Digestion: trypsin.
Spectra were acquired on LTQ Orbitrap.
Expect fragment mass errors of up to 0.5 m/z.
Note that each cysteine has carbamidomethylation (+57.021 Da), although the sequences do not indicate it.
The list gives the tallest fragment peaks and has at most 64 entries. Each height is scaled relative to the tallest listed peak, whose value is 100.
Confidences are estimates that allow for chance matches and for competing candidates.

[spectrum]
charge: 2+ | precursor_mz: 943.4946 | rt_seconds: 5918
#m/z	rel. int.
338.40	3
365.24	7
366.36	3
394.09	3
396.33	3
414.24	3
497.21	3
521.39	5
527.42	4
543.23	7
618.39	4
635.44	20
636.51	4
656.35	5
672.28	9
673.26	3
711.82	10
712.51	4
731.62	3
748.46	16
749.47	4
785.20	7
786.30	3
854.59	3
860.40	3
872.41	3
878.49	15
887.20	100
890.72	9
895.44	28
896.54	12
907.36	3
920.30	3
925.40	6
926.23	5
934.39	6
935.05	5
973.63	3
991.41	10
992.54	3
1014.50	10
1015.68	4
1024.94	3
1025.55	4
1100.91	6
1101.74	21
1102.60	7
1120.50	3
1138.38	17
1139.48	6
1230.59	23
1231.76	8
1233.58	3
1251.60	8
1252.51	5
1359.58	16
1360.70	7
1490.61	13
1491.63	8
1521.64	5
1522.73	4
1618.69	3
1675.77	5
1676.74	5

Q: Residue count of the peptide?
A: 18 residues in total.

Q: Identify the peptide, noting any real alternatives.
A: IPGGAMEESLFINGVAFK[+6.0201]
Certainty: almost certain

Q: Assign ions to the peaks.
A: 887.20 -> y17++; 1230.59 -> y11; 1101.74 -> y10; 1359.58 -> y12 or b13; 1490.61 -> y13; 1014.50 -> y9; 1491.63 -> y13 isotope; 1231.76 -> y11 isotope; 1102.60 -> y10 isotope; 785.20 -> b8; 934.39 -> p-H2O++; 1675.77 -> y16; 1676.74 -> y16 isotope; 656.35 -> b7; 1015.68 -> y9 isotope; 786.30 -> b8 isotope; 1618.69 -> y15; 872.41 -> b9

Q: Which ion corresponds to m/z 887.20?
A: m/z 887.20 is labelled y17++, which refers to the last 17 residues (PGGAMEESLFINGVAFK), charge 2+.

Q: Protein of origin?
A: T-complex protein 1 subunit eta (CCT7, P42943), residues 204 to 221.